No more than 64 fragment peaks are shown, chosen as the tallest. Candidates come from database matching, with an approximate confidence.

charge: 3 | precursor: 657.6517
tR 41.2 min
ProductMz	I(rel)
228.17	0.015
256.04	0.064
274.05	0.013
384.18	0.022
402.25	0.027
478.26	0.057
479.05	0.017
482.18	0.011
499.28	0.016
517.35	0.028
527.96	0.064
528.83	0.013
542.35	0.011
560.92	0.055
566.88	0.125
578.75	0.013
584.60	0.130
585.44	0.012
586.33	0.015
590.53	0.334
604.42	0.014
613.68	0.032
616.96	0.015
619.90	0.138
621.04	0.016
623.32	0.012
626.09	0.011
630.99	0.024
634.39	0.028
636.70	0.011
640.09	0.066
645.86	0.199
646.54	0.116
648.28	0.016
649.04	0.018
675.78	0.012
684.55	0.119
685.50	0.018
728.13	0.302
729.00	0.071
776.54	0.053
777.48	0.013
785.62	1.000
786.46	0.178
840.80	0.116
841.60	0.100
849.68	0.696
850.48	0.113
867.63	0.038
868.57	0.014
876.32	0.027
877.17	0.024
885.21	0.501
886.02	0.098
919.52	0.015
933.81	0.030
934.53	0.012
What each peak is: 478.26 = y8^2+ | 527.96 = y9^2+ | 584.60 = y10^2+ | 619.90 = y11^2+ | 684.55 = y12^2+ | 728.13 = y13^2+ | 785.62 = y14^2+ | 849.68 = y15^2+ | 566.88 = y15^3+ | 885.21 = y16^2+ | 590.53 = y16^3+ | 402.25 = b4 | 517.35 = b5 | 256.04 = b3-18 | 840.80 = y15-18^2+ or y15-17^2+
Suggested sequence: DSAQDSEAIVSINHEVTR, 0.99
Modified residues: none
Theoretical neutral mass: 1969.9341 Da
Error: -0.4 ppm
Explained intensity: 70%
Bonds covered: 9 of 17
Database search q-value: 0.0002
Residues whose order the peaks leave open: D1-S2, S11-R18

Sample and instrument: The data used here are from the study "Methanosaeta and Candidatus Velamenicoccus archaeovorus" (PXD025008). Differential ultracentrifugation (10 000 S and 100 S), protein extraction, SDS-PAGE with 10 slices per lane, in-gel trypsin digestion, C18 ZipTip cleanup, Easy-nLC II nano-HPLC with LTQ Orbitrap Velos MS/MS. Sample conditions: run type: fraction series; organism: Methanosaeta and Candidatus Velamenicoccus archaeovorus (enrichment culture); material: cells; medium: methanogenic medium with limonene as carbon source; extract: 10 000 S pellet (10kS cells); fraction: gel slice 04. The digesting enzyme was trypsin. Spectra from LTQ Orbitrap Velos, fragmentation method CID. Low-resolution MS/MS; allow 0.5 m/z on fragment masses.